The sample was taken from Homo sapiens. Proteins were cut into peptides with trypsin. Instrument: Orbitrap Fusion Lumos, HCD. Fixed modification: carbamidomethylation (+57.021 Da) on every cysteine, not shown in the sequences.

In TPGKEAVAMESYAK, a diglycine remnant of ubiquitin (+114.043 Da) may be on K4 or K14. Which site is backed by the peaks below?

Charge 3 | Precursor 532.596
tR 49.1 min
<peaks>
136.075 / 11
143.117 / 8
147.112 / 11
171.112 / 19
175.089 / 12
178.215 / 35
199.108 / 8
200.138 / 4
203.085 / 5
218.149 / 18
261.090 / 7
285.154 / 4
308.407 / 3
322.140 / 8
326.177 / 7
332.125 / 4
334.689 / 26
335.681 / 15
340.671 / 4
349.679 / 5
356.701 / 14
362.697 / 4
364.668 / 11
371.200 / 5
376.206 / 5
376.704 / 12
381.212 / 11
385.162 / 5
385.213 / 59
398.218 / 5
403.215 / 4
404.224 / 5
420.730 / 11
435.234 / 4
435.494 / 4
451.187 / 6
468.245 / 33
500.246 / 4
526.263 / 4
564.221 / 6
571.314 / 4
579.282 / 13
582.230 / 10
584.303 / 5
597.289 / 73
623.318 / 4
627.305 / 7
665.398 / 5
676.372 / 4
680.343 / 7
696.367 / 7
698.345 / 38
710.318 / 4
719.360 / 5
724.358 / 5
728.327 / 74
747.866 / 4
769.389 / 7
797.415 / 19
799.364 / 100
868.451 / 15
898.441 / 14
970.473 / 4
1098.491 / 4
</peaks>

The observation of y5 at 597.289, y6 at 728.327 and y7 at 799.364 is consistent with K4 and inconsistent with K14. The location is K4: TPGK(gg)EAVAMESYAK.

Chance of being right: 99%
Identified fragments:
136.075  imm. Y
147.112  y1
171.112  a2
175.089  int AM-CO
199.108  b2
200.138  y2-H2O
203.085  int AM
218.149  y2
261.090  int ME
322.140  int SYA
332.125  int AME
340.671  b6-H2O^2
349.679  b6^2
364.668  y6^2
381.212  y3
468.245  y4
500.246  b9^2
526.263  int PGK(gg)E
579.282  y5-H2O
597.289  y5
627.305  b5
680.343  b6-H2O
696.367  int PGK(gg)EAV
698.345  b6
710.318  y6-H2O
728.327  y6
747.866  y13^2
797.415  b7
799.364  y7
868.451  b8
898.441  y8